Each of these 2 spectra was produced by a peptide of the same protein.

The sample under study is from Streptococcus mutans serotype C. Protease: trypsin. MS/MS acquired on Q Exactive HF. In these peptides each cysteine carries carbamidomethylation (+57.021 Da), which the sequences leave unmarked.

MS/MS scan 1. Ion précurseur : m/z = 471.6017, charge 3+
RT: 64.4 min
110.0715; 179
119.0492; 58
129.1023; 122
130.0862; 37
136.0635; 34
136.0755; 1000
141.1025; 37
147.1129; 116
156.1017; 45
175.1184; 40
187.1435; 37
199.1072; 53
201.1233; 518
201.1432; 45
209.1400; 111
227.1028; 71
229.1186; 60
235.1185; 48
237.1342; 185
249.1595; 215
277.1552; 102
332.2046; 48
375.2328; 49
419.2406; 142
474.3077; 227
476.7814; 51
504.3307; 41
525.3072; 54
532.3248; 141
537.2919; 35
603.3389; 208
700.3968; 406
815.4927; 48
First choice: HVLSIYPEVSIR, 99%
Annotation:
* 175.1184 = y1
* 375.2328 = y3
* 474.3077 = y4
* 603.3389 = y5
* 700.3968 = y6
* 237.1342 = b2
* 332.2046 = b3-H2O
* 419.2406 = b4-H2O
* 532.3248 = b5-H2O
* 209.1400 = a2
* 199.1072 = int PE-CO
* 201.1233 = int LS
* 227.1028 = int PE
* 229.1186 = int EV
* 249.1595 = int IY-CO
* 277.1552 = int IY
* 110.0715 = imm H
* 136.0755 = imm Y

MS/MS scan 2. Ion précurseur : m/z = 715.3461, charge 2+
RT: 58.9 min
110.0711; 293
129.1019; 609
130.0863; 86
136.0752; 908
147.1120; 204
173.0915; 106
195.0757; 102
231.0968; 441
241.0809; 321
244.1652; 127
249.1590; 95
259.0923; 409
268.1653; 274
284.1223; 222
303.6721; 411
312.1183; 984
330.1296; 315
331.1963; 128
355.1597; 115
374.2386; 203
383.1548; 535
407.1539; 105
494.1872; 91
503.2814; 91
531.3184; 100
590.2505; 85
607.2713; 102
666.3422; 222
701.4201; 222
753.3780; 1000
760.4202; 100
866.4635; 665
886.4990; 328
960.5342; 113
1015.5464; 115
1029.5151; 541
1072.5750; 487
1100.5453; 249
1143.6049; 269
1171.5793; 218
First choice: EEAAYLSYENIK, 99%
Annotation:
* 147.1120 = y1
* 374.2386 = y3
* 503.2814 = y4
* 666.3422 = y5
* 753.3780 = y6
* 866.4635 = y7
* 1029.5151 = y8
* 1100.5453 = y9
* 1171.5793 = y10
* 259.0923 = b2
* 330.1296 = b3
* 129.1019 = y1-H2O
* 130.0863 = y1-NH3
* 241.0809 = b2-H2O
* 312.1183 = b3-H2O
* 383.1548 = b4-H2O
* 231.0968 = a2
* 407.1539 = int YEN
* 494.1872 = int SYEN
* 136.0752 = imm Y

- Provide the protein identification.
  Probable tRNA sulfurtransferase (thiI, Q8DUR1).

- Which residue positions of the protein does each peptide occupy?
  HVLSIYPEVSIR (33-44), EEAAYLSYENIK (156-167).

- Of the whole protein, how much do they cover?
  Coverage: 24 of 405 residues, 6%.